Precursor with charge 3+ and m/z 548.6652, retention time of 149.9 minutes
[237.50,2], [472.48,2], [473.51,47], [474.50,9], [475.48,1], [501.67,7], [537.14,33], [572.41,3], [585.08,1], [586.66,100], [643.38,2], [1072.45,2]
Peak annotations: 473.51 (y2 +PK[+229.1629]), 237.50 (y2^2), 572.41 (y3 +V), 643.38 (y4 +A), 1072.45 (b8), 537.14 (b8^2), 586.66 (b9^2 +V), 474.50 (y2 13C)
Proposed peptide: [+229.1629]-AVIEDMLAVPK[+229.1629] 0.90
Formula: C69[13C]8H132N14[15N]2O20S
Theoretical neutral mass: 1642.9734 Da
Precursor error: +0.2 ppm
Explained intensity: 95%
Cleavages seen: 3 of 10
Protein: Growth arrest-specific protein 1 (Gas1, Q01721)
Protein positions: 201-211

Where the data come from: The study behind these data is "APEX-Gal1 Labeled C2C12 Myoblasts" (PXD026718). The sample was prepared from Mus musculus. Conditions of this sample: strain: C2C12; material: myoblast cells; treatment: APEX-galectin-1 proximity labeling; extract: streptavidin enrichment of biotinylated proteins. Protease used: trypsin. The measurements used Orbitrap Fusion as the mass spectrometer and CID for fragmentation. Fragments were measured at unit resolution, so match them within 0.5 m/z.